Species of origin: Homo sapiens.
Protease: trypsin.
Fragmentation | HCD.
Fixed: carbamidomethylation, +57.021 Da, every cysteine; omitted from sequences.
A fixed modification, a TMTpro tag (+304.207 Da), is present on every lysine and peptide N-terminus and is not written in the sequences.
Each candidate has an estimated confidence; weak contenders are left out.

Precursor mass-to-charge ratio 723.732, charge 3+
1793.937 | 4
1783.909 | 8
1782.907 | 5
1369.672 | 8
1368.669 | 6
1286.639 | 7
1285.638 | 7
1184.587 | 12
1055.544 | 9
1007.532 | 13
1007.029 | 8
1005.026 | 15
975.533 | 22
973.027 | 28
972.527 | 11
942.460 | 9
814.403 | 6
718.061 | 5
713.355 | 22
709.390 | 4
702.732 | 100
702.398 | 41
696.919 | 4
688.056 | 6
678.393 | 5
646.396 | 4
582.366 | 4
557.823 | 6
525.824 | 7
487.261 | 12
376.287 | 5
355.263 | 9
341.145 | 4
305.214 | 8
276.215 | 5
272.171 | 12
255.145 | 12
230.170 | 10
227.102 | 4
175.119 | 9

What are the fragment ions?
175.12 = y1; 255.15 = y2-NH3; 272.17 = y2; 305.21 = intact tag; 341.15 = int. PEN; 487.26 = y4; 557.82 = b4(2+); 678.39 = b6(2+); 702.40 = precursor-CH4SO(3+); 702.73 = precursor-CH4SO(3+) iso1; 713.36 = y6; 718.06 = precursor-NH3(3+); 814.40 = y7; 942.46 = y8; 1055.54 = y9; 1184.59 = y10; 1285.64 = y11; 1286.64 = y11 iso1; 1368.67 = y12-CH4SO; 1369.67 = y12-CH4SO iso1

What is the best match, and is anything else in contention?
KM[+15.9949]TEIQTPENTPR
Reliability: 99%
Next best: -